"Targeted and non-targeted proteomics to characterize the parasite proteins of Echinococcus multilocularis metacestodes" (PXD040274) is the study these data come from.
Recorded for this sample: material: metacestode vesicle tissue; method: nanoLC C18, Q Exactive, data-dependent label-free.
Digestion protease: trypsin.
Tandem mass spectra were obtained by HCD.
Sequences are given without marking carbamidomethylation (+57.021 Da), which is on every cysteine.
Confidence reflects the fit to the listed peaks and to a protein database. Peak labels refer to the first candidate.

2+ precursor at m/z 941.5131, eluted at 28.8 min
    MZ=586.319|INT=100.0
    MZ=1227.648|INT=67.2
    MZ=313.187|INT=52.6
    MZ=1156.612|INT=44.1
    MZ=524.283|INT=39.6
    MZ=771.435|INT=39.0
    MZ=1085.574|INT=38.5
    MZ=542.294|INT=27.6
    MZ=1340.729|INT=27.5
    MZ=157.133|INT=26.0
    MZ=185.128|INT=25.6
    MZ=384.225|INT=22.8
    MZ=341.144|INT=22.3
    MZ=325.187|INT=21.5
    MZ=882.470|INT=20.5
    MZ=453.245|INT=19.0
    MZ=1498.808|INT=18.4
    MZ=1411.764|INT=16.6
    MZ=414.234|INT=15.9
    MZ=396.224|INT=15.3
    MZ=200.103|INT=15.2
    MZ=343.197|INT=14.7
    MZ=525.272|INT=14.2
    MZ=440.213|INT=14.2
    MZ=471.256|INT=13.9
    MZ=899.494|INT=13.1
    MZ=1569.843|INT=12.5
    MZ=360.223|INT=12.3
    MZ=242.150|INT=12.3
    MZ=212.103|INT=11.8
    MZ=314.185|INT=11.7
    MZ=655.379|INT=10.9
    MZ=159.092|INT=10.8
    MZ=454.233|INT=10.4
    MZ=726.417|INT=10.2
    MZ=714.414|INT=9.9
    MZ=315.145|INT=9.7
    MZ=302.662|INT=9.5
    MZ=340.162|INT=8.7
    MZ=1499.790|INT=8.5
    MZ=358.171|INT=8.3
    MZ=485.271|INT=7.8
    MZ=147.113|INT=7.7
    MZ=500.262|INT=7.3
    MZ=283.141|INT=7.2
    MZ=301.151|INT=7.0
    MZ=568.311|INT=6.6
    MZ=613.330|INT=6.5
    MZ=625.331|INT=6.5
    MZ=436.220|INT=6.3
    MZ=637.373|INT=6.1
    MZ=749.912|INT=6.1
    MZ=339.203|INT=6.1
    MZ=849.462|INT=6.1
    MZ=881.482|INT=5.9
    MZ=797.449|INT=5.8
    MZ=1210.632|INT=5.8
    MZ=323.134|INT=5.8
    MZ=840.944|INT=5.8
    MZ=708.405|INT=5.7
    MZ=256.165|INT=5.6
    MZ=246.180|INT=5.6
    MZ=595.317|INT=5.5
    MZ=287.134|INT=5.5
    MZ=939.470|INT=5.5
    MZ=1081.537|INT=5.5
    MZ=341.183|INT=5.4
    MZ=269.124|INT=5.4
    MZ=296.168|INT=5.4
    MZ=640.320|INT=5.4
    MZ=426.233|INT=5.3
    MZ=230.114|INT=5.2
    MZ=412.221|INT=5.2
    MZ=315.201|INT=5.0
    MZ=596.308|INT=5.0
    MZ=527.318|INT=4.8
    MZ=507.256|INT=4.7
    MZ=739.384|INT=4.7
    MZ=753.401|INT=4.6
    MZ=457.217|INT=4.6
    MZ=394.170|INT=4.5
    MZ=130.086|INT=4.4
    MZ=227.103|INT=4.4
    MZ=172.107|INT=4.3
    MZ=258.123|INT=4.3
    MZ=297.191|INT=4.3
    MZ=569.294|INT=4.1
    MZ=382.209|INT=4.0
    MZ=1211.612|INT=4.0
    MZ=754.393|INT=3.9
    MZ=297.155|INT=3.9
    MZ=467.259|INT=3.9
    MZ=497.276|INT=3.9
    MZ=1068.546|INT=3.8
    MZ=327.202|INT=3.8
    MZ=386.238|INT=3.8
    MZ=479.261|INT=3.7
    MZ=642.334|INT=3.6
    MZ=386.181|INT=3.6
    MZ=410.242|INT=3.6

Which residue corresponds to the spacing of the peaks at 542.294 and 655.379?
Gap: 113.085 | Match: leucine or isoleucine (L/I) | Residue mass: 113.084

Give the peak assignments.
130.086 → y1-NH3
147.113 → y1
157.133 → a2
159.092 → W immonium
172.107 → internal QA-CO
185.128 → b2
200.103 → internal QA
212.103 → internal ASA-H2O
227.103 → internal PE
230.114 → internal ASA
242.150 → internal LQ
246.180 → y2
256.165 → internal AIA
258.123 → internal AW
269.124 → internal QAS-H2O
287.134 → internal QAS
313.187 → b3
315.145 → internal WQ
323.134 → internal PEN-H2O
327.202 → internal AIAA
341.144 → internal PEN
343.197 → y3-NH3
358.171 → internal QASA
360.223 → y3
384.225 → b4
386.181 → internal AWQ
412.221 → internal GKPE
440.213 → internal PENV
453.245 → b5-H2O
454.233 → b5-NH3
457.217 → internal AAWQ
471.256 → b5
500.262 → internal WQGK
524.283 → b6-H2O
525.272 → b6-NH3
542.294 → b6
568.311 → y5-H2O
569.294 → y5-NH3
586.319 → y5
637.373 → b7-H2O
655.379 → b7
708.405 → b8-H2O
714.414 → y6
726.417 → b8
749.912 → y14 2+
771.435 → y7
797.449 → b9
840.944 → y16-NH3 2+
849.462 → y16 2+
881.482 → y8-H2O
882.470 → y8-NH3
899.494 → y8
1068.546 → y9-NH3
1085.574 → y9
1156.612 → y10
1210.632 → y11-NH3
1227.648 → y11
1340.729 → y12
1411.764 → y13
1498.808 → y14
1569.843 → y15

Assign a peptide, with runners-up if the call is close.
ALQASAIAAWQGKPENVK
Certainty: confident, 99%